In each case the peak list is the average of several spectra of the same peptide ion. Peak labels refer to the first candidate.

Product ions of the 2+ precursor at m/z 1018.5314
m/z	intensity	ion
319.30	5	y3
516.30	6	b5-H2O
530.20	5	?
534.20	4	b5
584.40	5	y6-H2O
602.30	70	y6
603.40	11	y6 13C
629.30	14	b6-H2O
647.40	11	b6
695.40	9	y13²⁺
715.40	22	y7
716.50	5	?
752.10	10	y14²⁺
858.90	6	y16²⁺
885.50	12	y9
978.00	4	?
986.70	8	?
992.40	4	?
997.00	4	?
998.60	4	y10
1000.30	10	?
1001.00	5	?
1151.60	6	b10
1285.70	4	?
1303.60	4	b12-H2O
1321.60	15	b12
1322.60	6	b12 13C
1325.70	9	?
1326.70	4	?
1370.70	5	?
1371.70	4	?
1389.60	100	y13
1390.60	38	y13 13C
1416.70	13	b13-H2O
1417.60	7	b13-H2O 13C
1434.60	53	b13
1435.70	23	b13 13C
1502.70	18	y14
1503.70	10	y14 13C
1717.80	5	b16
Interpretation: GYVTLLPM[Oxidation]M[Oxidation]LGLLPADSGR (prob. 0.90)
Mods: oxidation on M8 and oxidation on M9 | Monoisotopic mass: 2035.0482 Da | Bonds covered: 8 of 18 | Protein match: Probable mannosyl-oligosaccharide glucosidase (SPAC6G10.09, O14255) | Taxon: Schizosaccharomyces pombe

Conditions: The sample comes from Schizosaccharomyces pombe. Acquired with CID fragmentation. MS2 resolution: low (0.5 m/z tolerance).